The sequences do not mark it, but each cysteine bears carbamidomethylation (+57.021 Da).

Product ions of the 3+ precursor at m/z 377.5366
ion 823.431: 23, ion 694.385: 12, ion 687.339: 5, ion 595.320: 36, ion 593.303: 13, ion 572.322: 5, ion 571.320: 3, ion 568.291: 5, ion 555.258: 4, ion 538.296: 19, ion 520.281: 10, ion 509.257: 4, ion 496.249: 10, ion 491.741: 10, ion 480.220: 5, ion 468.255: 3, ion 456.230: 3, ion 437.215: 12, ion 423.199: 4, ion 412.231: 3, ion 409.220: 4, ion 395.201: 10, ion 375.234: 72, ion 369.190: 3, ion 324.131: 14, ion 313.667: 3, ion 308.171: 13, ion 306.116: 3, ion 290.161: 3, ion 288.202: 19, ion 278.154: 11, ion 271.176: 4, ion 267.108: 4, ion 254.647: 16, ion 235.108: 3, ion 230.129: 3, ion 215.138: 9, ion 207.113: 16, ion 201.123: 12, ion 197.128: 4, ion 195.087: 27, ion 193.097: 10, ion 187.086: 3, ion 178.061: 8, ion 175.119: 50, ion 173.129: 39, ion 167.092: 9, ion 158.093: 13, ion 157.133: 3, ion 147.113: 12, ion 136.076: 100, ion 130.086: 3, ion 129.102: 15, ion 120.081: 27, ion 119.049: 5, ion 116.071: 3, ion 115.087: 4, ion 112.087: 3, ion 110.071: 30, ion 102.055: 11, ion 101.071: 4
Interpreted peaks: 102.055 [E immonium], 110.071 [H immonium], 112.087 [R-17 immonium], 136.076 [Y immonium], 158.093 [y1-17], 167.092 [internal GH-28], 173.129 [internal SI-28], 175.119 [y1], 195.087 [internal GH], 201.123 [internal SI], 267.108 [internal HE], 271.176 [y2-17], 288.202 [y2], 290.161 [b3-18], 306.116 [internal GHE-18], 308.171 [b3], 324.131 [internal GHE], 375.234 [y3], 409.220 [a4], 423.199 [internal GHEV], 437.215 [b4], 509.257 [y9^2+], 520.281 [y4-18], 538.296 [y4], 593.303 [b6], 595.320 [y5], 694.385 [y6], 823.431 [y7]
Interpretation: LGHEVGYSIR
Estimated probability: 0.99
Runners-up: none
Bond coverage: 8 of 9; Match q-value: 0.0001; Order taken from the database: G2-H3

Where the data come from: Enzyme used for proteolysis: trypsin. The mass spectrometer used for acquisition was Q Exactive.